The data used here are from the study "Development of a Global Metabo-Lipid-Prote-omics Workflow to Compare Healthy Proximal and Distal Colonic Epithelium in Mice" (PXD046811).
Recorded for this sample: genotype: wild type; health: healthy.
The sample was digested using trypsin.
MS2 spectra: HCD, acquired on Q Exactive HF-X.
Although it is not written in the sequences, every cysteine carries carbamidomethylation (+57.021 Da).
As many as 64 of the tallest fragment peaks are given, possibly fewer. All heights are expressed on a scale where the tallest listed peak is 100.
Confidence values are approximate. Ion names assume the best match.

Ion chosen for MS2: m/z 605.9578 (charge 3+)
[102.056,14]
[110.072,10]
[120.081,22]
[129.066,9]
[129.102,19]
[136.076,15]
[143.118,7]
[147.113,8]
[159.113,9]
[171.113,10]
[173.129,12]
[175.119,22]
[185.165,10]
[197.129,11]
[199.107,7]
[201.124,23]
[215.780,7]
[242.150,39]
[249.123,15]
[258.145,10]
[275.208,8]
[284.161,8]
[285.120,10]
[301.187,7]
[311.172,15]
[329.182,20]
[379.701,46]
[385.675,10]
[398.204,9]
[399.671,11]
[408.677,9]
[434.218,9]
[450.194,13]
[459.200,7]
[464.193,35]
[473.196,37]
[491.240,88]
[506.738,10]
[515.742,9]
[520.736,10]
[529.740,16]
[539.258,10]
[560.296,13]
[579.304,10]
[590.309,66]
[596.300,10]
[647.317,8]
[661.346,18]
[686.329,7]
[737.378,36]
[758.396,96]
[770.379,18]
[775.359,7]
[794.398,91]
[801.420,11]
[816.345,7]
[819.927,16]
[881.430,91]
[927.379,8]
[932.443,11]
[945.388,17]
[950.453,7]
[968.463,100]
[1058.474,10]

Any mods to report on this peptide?
None.

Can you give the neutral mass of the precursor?
Multiplying (m/z − 1.00728) by 3 gives a neutral mass of 1814.852 Da.

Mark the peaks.
ion	m/z
y_1 +R	175.119
y_4 +AQW	560.296
y_5 +T	661.346
y_6 +P	758.396
y_6^2	379.701
y_12^2	770.379
b_6	816.345
b_6^2	408.677
b_7 +E	945.388
b_7^2	473.196
b_8 +I	1058.474
b_8^2	529.740
b_6-H2O^2	399.671
b_7-H2O	927.379
b_7-H2O^2	464.193
b_8-H2O^2	520.736
a_1	102.056
a_2	249.123
internal PTAQ	398.204
imm H	110.072
imm F	120.081

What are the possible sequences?
EFMDRHEIPTAQWR
Assignment confidence: 0.99